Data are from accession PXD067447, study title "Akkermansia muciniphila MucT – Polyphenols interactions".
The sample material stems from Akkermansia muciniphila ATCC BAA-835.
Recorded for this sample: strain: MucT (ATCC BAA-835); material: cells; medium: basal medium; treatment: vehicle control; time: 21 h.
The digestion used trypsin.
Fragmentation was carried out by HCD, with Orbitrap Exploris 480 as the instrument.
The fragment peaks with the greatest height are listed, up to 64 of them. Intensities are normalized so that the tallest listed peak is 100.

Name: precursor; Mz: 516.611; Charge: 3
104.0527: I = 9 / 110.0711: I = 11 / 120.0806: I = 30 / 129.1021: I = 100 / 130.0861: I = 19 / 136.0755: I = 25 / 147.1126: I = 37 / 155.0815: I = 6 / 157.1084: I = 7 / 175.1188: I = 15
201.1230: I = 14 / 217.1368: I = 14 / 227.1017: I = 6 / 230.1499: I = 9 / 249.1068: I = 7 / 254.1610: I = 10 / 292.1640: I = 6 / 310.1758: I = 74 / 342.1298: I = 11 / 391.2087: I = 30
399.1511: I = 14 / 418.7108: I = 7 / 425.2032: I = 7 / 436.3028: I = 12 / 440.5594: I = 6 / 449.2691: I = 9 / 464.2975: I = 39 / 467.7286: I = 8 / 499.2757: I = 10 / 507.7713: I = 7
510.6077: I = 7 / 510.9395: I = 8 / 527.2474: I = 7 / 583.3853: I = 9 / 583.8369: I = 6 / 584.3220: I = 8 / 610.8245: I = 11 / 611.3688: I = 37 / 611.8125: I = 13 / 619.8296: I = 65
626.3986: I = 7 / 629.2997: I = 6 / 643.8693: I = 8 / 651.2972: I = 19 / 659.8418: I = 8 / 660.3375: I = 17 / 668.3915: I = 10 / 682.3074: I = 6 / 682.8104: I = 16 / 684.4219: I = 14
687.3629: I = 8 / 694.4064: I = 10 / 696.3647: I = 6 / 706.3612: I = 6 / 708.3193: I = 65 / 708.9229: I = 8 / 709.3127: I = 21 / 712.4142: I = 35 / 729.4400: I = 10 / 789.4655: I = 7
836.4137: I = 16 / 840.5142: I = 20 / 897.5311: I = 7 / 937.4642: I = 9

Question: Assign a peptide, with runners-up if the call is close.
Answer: RPPIFTKGPEDYK (near certain)

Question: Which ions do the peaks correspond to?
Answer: 120.0806 immonium F, 129.1021 y1-18, 130.0861 y1-17, 136.0755 immonium Y, 147.1126 y1, 155.0815 int GP, 227.1017 int PE, 230.1499 int TK, 254.1610 b2, 292.1640 y2-18, 310.1758 y2, 342.1298 int PED, 399.1511 int GPED, 418.7108 y7^2+, 425.2032 y3, 436.3028 a4, 449.2691 b8^2+, 464.2975 b4, 510.6077 parent-18^3+, 510.9395 parent-17^3+, 610.8245 b11-18^2+, 611.3688 b5, 619.8296 b11^2+, 651.2972 y5, 684.4219 a6, 687.3629 y12-18^2+, 694.4064 b6-18, 696.3647 y12^2+, 708.3193 y6, 712.4142 b6, 836.4137 y7, 840.5142 b7, 897.5311 b8, 937.4642 y8

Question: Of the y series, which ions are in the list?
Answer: y1, y2, y3, y5, y6, y7, y8 and y12.